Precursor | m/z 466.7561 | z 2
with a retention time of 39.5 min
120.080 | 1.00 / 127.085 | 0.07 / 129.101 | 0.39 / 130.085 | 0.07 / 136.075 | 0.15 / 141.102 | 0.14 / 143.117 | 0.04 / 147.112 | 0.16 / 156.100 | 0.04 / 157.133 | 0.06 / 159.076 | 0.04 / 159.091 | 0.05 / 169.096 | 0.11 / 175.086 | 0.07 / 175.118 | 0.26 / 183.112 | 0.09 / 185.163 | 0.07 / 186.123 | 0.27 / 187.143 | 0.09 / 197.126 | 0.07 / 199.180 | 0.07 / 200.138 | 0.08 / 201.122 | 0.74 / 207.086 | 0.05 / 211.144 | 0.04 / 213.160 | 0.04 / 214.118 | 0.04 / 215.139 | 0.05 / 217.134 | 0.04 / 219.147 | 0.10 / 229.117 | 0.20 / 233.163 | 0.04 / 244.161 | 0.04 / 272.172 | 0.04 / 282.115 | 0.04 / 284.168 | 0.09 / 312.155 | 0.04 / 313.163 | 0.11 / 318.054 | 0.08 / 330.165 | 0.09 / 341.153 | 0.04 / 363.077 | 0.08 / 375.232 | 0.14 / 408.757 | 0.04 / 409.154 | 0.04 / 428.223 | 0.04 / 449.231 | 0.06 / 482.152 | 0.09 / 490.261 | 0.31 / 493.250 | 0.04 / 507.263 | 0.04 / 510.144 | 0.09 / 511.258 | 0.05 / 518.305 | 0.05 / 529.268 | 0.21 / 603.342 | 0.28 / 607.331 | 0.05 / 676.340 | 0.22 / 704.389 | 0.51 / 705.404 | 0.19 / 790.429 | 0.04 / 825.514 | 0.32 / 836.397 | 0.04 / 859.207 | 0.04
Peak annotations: 175.12 [y1+] | 375.23 [y3+] | 490.26 [y4+] | 603.34 [y5+] | 704.39 [y6+] | 229.12 [b2+] | 330.17 [b3+] | 312.16 [b3-H2O+] | 201.12 [a2+]
Best candidate: DLTLDSLR - 98%
Mods: none
Molecular formula: C39H69N11O15
Precursor error: +0.2 ppm
Backbone bonds with an ion: 5 of 7

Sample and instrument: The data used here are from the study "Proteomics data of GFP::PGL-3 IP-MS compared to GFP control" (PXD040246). Species: Caenorhabditis elegans. Experimental condition: material: embryos; treatment: heat stress (26 °C); extract: GFP-Trap immunoprecipitation. Cleaved with trypsin. Measured on Orbitrap Exploris 480 (HCD).